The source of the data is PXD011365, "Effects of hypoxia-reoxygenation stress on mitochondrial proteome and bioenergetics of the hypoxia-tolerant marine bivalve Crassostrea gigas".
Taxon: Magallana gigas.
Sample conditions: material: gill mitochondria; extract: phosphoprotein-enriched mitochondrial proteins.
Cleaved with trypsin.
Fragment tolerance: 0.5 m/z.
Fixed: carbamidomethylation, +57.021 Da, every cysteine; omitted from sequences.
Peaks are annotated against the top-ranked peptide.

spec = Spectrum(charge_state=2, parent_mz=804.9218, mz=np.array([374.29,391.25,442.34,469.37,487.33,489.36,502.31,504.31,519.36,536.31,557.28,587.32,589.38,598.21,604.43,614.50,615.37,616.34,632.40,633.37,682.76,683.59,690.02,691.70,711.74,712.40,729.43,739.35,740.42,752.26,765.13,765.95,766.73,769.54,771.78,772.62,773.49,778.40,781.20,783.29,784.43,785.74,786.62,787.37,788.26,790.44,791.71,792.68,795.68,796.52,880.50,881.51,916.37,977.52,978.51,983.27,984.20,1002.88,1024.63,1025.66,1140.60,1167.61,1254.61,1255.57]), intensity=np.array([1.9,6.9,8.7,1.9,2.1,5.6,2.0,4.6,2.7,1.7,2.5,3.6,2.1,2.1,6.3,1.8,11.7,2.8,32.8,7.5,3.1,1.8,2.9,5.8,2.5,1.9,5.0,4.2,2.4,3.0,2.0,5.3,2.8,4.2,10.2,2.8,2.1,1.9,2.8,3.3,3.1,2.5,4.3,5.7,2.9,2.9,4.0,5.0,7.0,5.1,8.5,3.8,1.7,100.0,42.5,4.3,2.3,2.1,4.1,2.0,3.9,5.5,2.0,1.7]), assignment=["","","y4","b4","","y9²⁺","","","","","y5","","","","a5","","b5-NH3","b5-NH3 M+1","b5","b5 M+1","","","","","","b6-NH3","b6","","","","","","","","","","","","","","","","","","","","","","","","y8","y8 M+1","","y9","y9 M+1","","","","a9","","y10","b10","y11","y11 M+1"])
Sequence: LLQNYPPPEDPAVR
Confidence: 99%
Molecular formula: C73H113N19O22 | Mass error: -1.1 ppm | Intensity explained: 63% | Neutral mass: 1607.829 Da | Residues the ladder does not order: L1-Q3, P7-E9, P11-R14